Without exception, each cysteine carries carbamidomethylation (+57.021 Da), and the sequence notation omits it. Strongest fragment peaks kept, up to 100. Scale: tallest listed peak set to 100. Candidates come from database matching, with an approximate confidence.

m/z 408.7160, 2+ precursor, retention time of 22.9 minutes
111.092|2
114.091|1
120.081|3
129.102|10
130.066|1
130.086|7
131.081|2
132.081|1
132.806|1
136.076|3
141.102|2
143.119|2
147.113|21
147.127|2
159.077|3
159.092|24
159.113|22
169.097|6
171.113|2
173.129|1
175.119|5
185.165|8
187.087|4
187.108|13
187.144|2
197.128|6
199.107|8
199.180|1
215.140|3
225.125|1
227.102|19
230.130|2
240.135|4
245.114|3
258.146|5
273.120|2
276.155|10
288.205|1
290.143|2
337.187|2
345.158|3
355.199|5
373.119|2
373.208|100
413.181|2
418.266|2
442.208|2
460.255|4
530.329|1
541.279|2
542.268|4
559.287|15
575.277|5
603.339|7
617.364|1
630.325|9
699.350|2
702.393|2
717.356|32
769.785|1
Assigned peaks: 373.208 (y3), 717.356 (y6), 159.092 (immonium W), 159.113 (a2), 147.113 (y1), 227.102 (int(PE)), 559.287 (y4), 187.108 (b2), 276.155 (y2), 129.102 (y1-H2O), 630.325 (y5), 199.107 (int(PE-CO)), 130.086 (y1-NH3), 169.097 (b2-H2O), 258.146 (b3), 355.199 (y3-H2O), 240.135 (b3-H2O), 345.158 (int(SAW)), 159.077 (int(SA)), 699.350 (y6-H2O), 413.181 (int(WPE)), 541.279 (b5), 442.208 (int(SAWP)), 131.081 (int(SA-CO))
Leading candidate: VSAWPEK
ID confidence: 99%
Modifications: none; Elemental formula: C38H57N9O11; Theoretical neutral mass: 815.4178 Da; Precursor error: -0.4 ppm; Intensity explained: 77%; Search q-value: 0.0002; Protein match: Cytosolic non-specific dipeptidase (CNDP2, Q96KP4); Location: 31-37; Taxon: Homo sapiens; Neutral mass: 815.417 Da; Order not fixed by the main ion series: none

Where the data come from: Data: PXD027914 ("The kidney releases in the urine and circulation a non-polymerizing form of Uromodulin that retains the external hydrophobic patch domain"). Sample from Homo sapiens. Sample details: material: urine; method: Orbitrap Exploris 480, FAIMS 3 compensation voltages, 180 min gradient. Digestion was done with trypsin. Fragmentation was carried out by HCD.